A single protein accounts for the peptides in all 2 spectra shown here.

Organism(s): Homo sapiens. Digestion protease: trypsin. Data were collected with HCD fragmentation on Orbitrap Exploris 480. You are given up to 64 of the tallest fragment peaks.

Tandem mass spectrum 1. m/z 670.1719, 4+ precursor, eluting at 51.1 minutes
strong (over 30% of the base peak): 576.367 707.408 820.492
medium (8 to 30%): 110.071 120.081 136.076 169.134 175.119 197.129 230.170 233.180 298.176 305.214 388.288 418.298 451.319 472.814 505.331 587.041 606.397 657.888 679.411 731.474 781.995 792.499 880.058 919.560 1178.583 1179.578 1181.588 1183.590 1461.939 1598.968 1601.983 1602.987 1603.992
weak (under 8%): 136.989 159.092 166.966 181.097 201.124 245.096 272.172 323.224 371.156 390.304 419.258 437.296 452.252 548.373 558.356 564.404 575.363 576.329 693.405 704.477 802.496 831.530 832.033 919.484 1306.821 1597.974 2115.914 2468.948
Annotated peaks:
175.12,y_1
704.48,y_3
1461.94,y_7
731.47,y_7++
782.00,y_8++
831.53,y_9++
880.06,y_10++
587.04,y_10+++
418.30,b_1
505.33,b_2
576.37,b_3
707.41,b_4
820.49,b_5
919.56,b_6
558.36,b_3-H2O
390.30,a_1
548.37,a_3
679.41,a_4
792.50,a_5
169.13,internal VP-CO
197.13,internal VP
201.12,internal VT
298.18,internal PVT
305.21,intact tag
832.03,y_9++ iso1
Potential peptides:
1. (tmtpro)-LSAMLVPVTPEVK(tmtpro)PK(tmtpro)R (0.99)

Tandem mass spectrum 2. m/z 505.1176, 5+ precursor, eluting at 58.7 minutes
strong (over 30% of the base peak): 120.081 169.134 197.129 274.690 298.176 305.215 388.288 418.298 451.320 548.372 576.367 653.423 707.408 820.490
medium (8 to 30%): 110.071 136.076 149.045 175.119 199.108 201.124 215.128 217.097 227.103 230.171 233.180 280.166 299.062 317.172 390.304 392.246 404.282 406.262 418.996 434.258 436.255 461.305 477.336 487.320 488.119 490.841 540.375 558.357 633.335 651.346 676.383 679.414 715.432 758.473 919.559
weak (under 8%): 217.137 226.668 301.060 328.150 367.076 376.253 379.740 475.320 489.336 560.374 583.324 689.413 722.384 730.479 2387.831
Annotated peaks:
451.32,y_1
548.37,y_2
274.69,y_2++
490.84,y_3++
540.38,y_4++
653.42,y_6++
418.30,b_1
576.37,b_3
707.41,b_4
820.49,b_5
919.56,b_6
487.32,b_2-H2O
558.36,b_3-H2O
390.30,a_1
477.34,a_2
679.41,a_4
169.13,internal VP-CO
197.13,internal VP
199.11,internal TP
201.12,internal VT
227.10,internal PE
280.17,internal PVT-H2O
298.18,internal PVT
328.15,internal TPE
758.47,internal PEVK(tmtpro)
305.22,intact tag
Potential peptides:
1. (tmtpro)-LSAMLVPVTPEVK(tmtpro)PK(tmtpro) (0.99)

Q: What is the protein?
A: High mobility group nucleosome-binding domain-containing protein 5 (HMGN5, P82970).

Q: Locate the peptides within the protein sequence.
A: LSAMLVPVTPEVKPK (23-37), LSAMLVPVTPEVKPKR (23-38).

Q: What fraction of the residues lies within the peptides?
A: Of the 282 residues in the protein, the peptides cover 16, or 6%.